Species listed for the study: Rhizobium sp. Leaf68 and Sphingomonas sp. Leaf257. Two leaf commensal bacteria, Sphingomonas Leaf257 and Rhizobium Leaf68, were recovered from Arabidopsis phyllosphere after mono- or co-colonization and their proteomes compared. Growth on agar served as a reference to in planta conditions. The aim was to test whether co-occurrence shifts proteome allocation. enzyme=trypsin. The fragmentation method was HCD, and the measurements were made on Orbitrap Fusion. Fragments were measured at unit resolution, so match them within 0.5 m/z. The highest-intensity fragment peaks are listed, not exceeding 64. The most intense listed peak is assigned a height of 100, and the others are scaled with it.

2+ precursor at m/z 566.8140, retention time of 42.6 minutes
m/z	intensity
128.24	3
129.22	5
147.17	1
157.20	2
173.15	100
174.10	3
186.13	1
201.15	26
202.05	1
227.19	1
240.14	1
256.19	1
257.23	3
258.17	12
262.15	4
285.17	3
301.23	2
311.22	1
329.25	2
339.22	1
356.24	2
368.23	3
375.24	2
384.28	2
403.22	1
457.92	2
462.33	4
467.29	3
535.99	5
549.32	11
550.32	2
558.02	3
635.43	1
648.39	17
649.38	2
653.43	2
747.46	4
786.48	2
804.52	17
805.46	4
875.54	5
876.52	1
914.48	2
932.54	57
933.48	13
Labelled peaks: 147.17 y1; 262.15 y2; 375.24 y3; 462.33 y4; 549.32 y5; 648.39 y6; 747.46 y7; 804.52 y8; 875.54 y9; 932.54 y10; 201.15 b2; 258.17 b3; 329.25 b4; 129.22 y1-H2O; 368.23 b5-H2O; 467.29 b6-H2O; 653.43 b8-H2O; 173.15 a2; 301.23 a4; 558.02 prec-H2O++; 550.32 y5 M+1; 649.38 y6 M+1; 805.46 y8 M+1; 876.52 y9 M+1; 933.48 y10 M+1
Proposed sequence: TVGAGVVSSIDK (99%)
Modified residues: none
Chemical formula: C48H85N13O18
Precursor mass error: -0.1 ppm
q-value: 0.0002
Residues the ladder does not order: T1-V2